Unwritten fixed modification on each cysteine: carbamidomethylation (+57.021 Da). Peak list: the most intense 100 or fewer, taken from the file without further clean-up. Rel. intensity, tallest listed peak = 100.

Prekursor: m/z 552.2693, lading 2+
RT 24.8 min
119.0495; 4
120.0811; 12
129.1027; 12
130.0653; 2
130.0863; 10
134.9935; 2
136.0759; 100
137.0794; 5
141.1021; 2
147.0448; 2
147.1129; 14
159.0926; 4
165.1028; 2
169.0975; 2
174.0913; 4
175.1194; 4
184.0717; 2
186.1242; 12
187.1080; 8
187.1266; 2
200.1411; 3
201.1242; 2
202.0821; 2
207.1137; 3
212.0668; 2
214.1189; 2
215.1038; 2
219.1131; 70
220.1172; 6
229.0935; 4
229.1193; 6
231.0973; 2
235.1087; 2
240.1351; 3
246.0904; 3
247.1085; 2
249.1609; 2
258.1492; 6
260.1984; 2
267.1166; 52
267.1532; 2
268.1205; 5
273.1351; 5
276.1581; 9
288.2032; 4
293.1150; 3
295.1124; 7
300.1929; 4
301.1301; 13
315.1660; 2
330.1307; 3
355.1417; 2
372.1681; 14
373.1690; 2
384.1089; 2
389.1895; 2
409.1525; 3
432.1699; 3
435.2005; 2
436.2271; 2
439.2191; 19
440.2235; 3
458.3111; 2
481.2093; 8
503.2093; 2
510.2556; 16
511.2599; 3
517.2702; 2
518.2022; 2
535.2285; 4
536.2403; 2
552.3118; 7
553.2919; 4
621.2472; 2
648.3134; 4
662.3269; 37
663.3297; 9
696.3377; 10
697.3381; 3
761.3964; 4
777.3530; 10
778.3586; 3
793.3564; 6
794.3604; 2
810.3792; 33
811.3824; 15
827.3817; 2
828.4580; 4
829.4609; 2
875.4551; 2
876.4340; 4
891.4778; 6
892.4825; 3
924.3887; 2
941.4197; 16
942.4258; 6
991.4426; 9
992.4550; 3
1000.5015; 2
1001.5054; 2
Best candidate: NNNLMNDLR
Conf.: high, 90%
Mods: none
Calculated monoisotopic mass: 1102.5189 Da
Precursor mass error: +4.6 ppm
Explained intensity: 3%
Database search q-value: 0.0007
Precursor neutral mass: 1102.524 Da
Order not shown by the fragments: N6-D7
Assigned peaks: 175.1194: y1, 288.2032: y2, 229.0935: b2, 648.3134: y5, 761.3964: y6, 517.2702: y4, 212.0668: b2-NH3
Probable co-eluting peptide: YMNWAYEK (2+, m/z 552.75): 147.1129: y1, 276.1581: y2, 295.1124: b2, 409.1525: b3, 439.2191: y3, 510.2556: y4, 696.3377: y5, 810.3792: y6, 941.4197: y7

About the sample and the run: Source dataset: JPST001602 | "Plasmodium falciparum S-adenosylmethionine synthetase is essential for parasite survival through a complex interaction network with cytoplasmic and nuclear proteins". The sample: organism: Plasmodium falciparum; strain: NF54; extract: streptavidin pull-down of biotinylated proteins; method: nanoLC-MS/MS Orbitrap Exploris 480 DDA positive mode. Digested with trypsin. The spectra were recorded with HCD fragmentation.